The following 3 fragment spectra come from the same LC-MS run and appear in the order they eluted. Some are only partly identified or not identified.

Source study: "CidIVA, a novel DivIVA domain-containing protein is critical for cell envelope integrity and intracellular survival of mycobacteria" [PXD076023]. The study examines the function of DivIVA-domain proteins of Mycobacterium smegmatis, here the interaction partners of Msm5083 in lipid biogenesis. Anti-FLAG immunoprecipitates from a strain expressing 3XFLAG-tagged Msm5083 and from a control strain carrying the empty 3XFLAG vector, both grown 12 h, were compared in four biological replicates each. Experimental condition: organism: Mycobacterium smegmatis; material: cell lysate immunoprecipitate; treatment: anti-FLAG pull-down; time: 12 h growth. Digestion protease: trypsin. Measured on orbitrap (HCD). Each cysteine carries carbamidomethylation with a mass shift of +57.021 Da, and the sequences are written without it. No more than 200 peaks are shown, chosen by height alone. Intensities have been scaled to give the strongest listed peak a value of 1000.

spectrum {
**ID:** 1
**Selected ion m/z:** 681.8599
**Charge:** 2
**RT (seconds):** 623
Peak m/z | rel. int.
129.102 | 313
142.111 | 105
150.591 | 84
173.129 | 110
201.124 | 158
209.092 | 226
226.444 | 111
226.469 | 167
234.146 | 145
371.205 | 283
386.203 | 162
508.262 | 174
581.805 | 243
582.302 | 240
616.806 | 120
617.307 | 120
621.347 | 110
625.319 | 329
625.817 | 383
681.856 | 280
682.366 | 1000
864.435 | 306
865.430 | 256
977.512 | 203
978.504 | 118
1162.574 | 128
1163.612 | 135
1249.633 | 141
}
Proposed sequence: ISGQINELHHSK 80% / ISGQINEIHHSK 20%
Observed mass: 1361.705 Da
Fragment annotation under the best match: 625.817 y11++ iso1 | 625.319 y11++ | 129.102 y1-H2O | 864.435 y7 | 371.205 y3 | 681.856 parent++ | 865.430 y7 iso1 | 581.805 y10++ | 582.302 y10++ iso1 | 977.512 y8 | 508.262 y4 | 386.203 b4 | 201.124 b2 | 234.146 y2 | 1249.633 y11 | 617.307 y11-NH3++ iso1 | 616.806 y11-NH3++ | 621.347 y5 | 173.129 a2

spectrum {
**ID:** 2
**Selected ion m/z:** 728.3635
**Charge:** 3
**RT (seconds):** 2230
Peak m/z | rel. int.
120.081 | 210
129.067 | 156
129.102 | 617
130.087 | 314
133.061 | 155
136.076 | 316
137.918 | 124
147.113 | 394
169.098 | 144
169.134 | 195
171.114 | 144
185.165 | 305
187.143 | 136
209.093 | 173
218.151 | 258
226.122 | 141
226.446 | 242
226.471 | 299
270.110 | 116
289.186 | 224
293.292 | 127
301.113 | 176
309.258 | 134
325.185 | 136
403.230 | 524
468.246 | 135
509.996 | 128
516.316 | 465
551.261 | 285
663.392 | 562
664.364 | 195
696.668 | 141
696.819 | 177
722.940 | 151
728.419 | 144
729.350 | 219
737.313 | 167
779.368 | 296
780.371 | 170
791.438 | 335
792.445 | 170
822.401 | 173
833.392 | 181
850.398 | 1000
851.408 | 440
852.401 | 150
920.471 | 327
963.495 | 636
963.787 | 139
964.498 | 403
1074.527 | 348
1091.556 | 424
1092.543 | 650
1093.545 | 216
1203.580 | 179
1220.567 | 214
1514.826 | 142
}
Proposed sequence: LGEHNIDALEGNEQFINAAK 75% / another sequence or form 25%
Observed mass: 2182.069 Da
Fragment annotation: 850.398 b8 | 1092.543 b10 | 963.495 b9 | 129.102 y1-H2O | 663.392 y6 | 403.230 y4 | 516.316 y5 | 851.408 b8 iso1 | 1091.556 y10 | 964.498 b9 iso1 | 147.113 y1 | 1074.527 b10-H2O | 791.438 y7 | 920.471 y8 | 130.087 y1-NH3 | 779.368 b7 | 551.261 b5 | 218.151 y2 | 289.186 y3 | 1093.545 b10 iso1 | 1220.567 y11 | 120.081 immonium F | 833.392 b8-NH3 | 1203.580 y11-NH3 | 696.819 b13++ | 301.113 internal EGN | 792.445 y7 iso1 | 780.371 b7 iso1 | 171.114 b2

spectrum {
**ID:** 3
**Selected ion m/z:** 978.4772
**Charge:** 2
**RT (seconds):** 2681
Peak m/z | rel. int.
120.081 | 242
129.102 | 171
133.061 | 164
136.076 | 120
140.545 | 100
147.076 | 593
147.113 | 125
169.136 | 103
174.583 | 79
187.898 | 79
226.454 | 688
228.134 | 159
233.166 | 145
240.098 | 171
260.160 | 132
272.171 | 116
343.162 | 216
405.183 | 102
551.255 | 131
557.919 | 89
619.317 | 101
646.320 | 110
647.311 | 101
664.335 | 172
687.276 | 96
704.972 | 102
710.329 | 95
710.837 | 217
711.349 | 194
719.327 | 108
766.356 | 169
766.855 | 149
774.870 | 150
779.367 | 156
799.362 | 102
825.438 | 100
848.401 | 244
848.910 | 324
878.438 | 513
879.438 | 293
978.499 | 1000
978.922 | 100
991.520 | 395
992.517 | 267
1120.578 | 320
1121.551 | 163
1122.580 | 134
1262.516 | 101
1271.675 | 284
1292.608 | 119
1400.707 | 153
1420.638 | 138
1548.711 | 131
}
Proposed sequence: LGEHNIDVLEGGEQFIDA 70% / another sequence or form 30%
Observed mass: 1954.940 Da
Fragment annotation: 878.438 b8 | 991.520 b9 | 1120.578 b10 | 879.438 b8 iso1 | 992.517 b9 iso1 | 120.081 immonium F | 343.162 internal NID | 664.335 b6 | 779.367 b7 | 551.255 b5 | 1292.608 y12 | 646.320 b6-H2O | 647.311 b6-NH3